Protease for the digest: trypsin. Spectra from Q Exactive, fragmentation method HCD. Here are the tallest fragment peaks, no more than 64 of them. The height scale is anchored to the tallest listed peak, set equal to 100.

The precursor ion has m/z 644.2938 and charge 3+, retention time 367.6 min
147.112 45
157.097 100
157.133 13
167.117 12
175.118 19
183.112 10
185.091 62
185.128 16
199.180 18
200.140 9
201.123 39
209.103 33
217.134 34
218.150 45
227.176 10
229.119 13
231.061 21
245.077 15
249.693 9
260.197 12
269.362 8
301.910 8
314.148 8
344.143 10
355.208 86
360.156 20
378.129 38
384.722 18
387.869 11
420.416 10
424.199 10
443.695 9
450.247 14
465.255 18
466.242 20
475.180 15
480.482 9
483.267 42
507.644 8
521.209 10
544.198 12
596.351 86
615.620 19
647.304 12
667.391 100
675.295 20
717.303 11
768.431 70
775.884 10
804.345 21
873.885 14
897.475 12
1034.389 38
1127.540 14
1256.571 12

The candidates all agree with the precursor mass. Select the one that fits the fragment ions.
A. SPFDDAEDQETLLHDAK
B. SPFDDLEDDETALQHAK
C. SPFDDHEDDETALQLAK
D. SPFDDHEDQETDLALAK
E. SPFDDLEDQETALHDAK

B = SPFDDLEDDETALQHAK. b and y ions matched in the spectrum: 4 for A, 16 for B, 4 for C, 4 for D and 8 for E.

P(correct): 0.99
Annotation:
147.112  y1+ +K
218.150  y2+ +A
355.208  y3+ +H
483.267  y4+ +Q
596.351  y5+ +L
667.391  y6+ +A
768.431  y7+ +T
384.722  y7++
897.475  y8+ +E
1127.540  y10+ +DD
1256.571  y11+ +E
873.885  y15++
185.091  b2+ +SP
675.295  b6+
804.345  b7+ +E
1034.389  b9+ +DD
200.140  y2-H2O+
201.123  y2-NH3+
465.255  y4-H2O+
466.242  y4-NH3+
314.148  b3-H2O+
544.198  b5-H2O+
157.097  a2+
647.304  a6+
157.133  int. AL-CO
185.128  int. AL
209.103  int. HA
229.119  int. DL
231.061  int. DD
245.077  int. ED
344.143  int. DDL
360.156  int. PFD
378.129  int. FDD
450.247  int. ALQH
475.180  int. PFDD
717.303  int. PFDDLE